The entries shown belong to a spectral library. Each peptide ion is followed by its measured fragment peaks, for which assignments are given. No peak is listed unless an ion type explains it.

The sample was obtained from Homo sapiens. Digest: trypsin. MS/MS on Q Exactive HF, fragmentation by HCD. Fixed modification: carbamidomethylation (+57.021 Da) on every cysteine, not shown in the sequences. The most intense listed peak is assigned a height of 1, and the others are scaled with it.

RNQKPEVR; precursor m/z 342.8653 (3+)
  72.0816|0.11 imm. V
  84.0451|0.10 imm. E-H2O
  84.0813|0.75 imm. K-NH3
  101.0714|0.09 imm. Q
  102.0547|0.04 imm. E
  112.0872|0.18 imm. R-NH3
  157.1087|0.04 y1-H2O
  158.0928|0.08 y1-NH3
  175.1190|0.46 y1
  250.6451|0.30 y4++
  255.6414|0.06 b4-NH3++
  271.1516|0.33 b2
  274.1877|0.34 y2
  337.1905|0.12 parent-NH3+++
  371.2149|0.19 a3
  382.1819|0.08 b3-NH3
  399.2093|0.30 b3
  403.2307|0.15 y3
  483.2597|0.06 y4-NH3
  500.2836|1.00 y4
  527.3058|0.17 b4
Conf.: confident